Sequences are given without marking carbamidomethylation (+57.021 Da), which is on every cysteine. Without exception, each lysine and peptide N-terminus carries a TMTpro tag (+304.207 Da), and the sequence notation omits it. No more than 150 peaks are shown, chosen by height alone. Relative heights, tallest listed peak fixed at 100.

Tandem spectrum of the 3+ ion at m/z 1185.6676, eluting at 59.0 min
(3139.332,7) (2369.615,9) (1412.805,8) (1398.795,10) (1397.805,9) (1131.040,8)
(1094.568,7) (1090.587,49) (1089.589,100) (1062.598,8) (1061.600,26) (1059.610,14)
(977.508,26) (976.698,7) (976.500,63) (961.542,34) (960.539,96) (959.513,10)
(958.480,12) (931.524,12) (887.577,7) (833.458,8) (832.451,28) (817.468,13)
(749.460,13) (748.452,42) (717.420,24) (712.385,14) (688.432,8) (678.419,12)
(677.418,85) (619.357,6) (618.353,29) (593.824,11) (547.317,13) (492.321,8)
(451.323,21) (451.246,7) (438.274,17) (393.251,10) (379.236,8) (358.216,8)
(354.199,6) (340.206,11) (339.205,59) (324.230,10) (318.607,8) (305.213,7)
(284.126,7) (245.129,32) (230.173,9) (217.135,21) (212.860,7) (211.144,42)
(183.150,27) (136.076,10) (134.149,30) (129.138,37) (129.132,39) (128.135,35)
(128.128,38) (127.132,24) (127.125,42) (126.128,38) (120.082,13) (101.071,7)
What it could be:
* GGQAVDSGIPLLSVSDPFIPLQVPDAPEK, probability 90%
Modified residues: only the fixed ones | Molecular formula: C149[13C]14H262N34[15N]4O49 | Calculated monoisotopic mass: 3553.9529 Da | Matched intensity: 86% | Source protein: AP2-associated protein kinase 1 (Aak1, Q3UHJ0) | Protein positions: 760-788 | Organism: Mus musculus | Precursor neutral mass: 3553.981 Da | Order not fixed by the main ion series: G1-Q3, S7-G8, P10-L12, S13-I19, P20-Q22, P24-D25, P27-E28
Fragment matches:
* 1089.589 = b9
* 960.539 = y6
* 677.418 = y3
* 976.500 = b8
* 339.205 = y3²⁺
* 1090.587 = b9 M+1
* 748.452 = y4
* 127.125 = reporter ion
* 211.144 = int. IP
* 129.132 = reporter ion
* 126.128 = reporter ion
* 128.128 = reporter ion
* 129.138 = reporter ion
* 128.135 = reporter ion
* 961.542 = y6 M+1
* 245.129 = int. PF
* 134.149 = reporter ion
* 618.353 = b4
* 832.451 = b6
* 183.150 = int. IP-CO
* 977.508 = b8 M+1
* 1061.600 = a9
* 717.420 = b5
* 127.132 = reporter ion
* 451.323 = y1
* 217.135 = int. PF-CO
* 438.274 = int. PLQV
* 1059.610 = y7
* 120.082 = immonium F
* 547.317 = b3
* 749.460 = y4 M+1
* 678.419 = y3 M+1
* 958.480 = b8-H2O
* 324.230 = int. IPL
* 1397.805 = y10
* 1412.805 = b12
* 358.216 = int. PFI
* 1062.598 = a9 M+1
* 833.458 = b6 M+1
* 284.126 = int. PDA
* 101.071 = immonium Q
* 305.213 = tag ion
* 619.357 = b4 M+1

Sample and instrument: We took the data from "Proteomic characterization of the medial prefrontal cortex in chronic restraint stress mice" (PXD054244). Species sampled: Mus musculus. Conditions of this sample: material: medial prefrontal cortex. Cleaved with trypsin. Acquisition was done on Orbitrap Fusion Lumos.